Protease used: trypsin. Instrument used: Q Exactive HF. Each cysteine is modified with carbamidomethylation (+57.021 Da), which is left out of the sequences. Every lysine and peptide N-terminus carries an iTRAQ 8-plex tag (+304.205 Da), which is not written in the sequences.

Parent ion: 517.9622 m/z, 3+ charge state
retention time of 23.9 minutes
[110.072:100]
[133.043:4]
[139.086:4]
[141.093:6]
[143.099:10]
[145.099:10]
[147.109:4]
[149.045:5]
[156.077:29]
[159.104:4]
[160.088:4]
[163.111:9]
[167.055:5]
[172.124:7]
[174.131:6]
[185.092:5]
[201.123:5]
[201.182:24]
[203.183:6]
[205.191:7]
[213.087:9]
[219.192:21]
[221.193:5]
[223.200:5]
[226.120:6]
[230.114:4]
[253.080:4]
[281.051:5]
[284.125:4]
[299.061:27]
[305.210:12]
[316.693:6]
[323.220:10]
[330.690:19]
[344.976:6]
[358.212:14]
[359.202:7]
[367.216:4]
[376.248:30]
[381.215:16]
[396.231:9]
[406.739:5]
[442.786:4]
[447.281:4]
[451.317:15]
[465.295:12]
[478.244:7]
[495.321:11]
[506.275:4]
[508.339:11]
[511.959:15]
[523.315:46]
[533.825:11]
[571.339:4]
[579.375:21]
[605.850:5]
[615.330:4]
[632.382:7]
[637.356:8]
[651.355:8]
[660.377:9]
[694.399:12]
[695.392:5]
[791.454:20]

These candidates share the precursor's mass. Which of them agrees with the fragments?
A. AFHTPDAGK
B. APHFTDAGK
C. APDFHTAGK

Option A, AFHTPDAGK. Count the b and y ions that match: 11 for A, 5 for B and 4 for C.

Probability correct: 0.99
Peak annotations: [(110.072, "Imm-H"), (185.092, "internal PD-CO"), (213.087, "internal PD"), (284.125, "internal PDA"), (305.210, "intact tag"), (330.690, "b3^2"), (376.248, "b1"), (381.215, "b4^2"), (396.231, "y5^2"), (451.317, "y1"), (478.244, "b6-H2O^2"), (495.321, "a2"), (506.275, "y7-H2O^2"), (508.339, "y2"), (511.959, "parent-H2O^3"), (523.315, "b2"), (579.375, "y3"), (632.382, "a3"), (660.377, "b3"), (694.399, "y4"), (791.454, "y5")]